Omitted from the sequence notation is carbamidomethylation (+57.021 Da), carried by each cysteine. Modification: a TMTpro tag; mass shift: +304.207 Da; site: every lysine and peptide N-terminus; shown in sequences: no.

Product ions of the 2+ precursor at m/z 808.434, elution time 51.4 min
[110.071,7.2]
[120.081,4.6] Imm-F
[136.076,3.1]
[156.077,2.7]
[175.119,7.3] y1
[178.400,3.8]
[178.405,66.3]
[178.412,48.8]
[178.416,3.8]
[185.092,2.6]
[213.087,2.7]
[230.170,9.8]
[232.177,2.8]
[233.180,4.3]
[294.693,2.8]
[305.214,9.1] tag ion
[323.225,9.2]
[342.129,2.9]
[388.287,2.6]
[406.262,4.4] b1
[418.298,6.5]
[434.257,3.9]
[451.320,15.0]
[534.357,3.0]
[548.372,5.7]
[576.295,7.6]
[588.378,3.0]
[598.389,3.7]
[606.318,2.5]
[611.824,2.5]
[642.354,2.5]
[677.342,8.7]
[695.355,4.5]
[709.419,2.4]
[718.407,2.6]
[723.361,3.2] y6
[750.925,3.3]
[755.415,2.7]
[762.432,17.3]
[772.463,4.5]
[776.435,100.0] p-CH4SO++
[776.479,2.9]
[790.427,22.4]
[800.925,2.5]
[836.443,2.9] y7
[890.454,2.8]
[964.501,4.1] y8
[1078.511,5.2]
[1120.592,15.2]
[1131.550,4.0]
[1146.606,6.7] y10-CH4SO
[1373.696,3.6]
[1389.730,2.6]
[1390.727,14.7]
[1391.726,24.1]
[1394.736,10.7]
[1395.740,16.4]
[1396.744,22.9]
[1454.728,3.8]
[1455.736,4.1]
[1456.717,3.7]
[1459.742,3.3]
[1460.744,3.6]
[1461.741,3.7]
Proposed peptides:
  TM[Oxidation]VQLGICAFR (confidence 0.90)
PTMs: oxidation on M2 | Elemental formula: C64[13C]7H119N17[15N]2O19S2 | Theoretical neutral mass: 1614.8547 Da | Intensity explained: 24% | Measured neutral mass: 1614.853 Da

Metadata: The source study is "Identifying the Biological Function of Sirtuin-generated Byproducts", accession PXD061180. Organism: Homo sapiens. Recorded for this sample: strain: HCT116; material: cell lysate; extract: soluble fraction after 48-58 °C heat gradient; multiplexed treatments: water control, O-acetyl-ADP-ribose, ADP-ribose, nicotinamide, NAD, AMP (1 mM each). The proteins underwent trypsin digestion. Spectra from Orbitrap Fusion Lumos, fragmentation method HCD.